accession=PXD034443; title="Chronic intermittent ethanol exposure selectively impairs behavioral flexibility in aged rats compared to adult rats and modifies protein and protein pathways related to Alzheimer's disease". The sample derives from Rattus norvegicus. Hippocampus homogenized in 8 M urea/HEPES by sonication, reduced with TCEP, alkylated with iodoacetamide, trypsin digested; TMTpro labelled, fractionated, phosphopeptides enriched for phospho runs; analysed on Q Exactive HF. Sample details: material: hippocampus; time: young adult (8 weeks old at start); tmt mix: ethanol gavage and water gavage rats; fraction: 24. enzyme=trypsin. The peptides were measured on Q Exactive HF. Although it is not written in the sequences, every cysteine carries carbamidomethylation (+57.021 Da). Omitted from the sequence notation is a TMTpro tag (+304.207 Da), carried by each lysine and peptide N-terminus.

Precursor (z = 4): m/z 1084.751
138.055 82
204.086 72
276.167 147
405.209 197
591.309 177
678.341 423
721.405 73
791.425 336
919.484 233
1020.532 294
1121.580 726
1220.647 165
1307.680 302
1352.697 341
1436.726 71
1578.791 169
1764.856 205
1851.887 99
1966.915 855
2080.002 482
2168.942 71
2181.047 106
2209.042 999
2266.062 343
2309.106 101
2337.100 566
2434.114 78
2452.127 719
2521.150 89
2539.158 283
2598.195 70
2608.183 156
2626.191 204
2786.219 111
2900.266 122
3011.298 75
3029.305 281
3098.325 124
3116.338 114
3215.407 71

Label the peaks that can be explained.
276.167 y2 +TR, 405.209 y3 +E, 591.309 y5 +SV, 678.341 y6 +S, 791.425 y7 +L, 919.484 y8 +Q, 1020.532 y9 +T, 1121.580 y10 +T, 1220.647 y11 +V, 1307.680 y12 +S, 1436.726 y13 +E, 721.405 b4, 1352.697 b10, 1578.791 b12 +PE, 1764.856 b14 +GE, 1851.887 b15 +S, 1966.915 b16 +D, 2080.002 b17 +L, 2209.042 b18 +E, 2266.062 b19 +G, 2337.100 b20 +A, 2452.127 b21 +D, 2539.158 b22 +S, 2626.191 b23 +S, 2786.219 b24 +C, 2900.266 b25 +N, 3029.305 b26 +E, 3116.338 b27 +S, 3215.407 b28 +V, 2434.114 b21-H2O, 2521.150 b22-H2O, 2608.183 b23-H2O, 3011.298 b26-H2O, 3098.325 b27-H2O, 2181.047 a18, 2309.106 a20, 2598.195 a23

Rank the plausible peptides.
1. TESVSEASTRPEGESDLEGADSSCNESVTTQLSSVETR, high

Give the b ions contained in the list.
b4, b10, b12, b14, b15, b16, b17, b18, b19, b20, b21, b22, b23, b24, b25, b26, b27 and b28.

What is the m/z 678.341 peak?
What appears at m/z 678.341 is y6, namely the last 6 residues (SSVETR), charge 1+.

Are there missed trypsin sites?
Missed cleavages: none.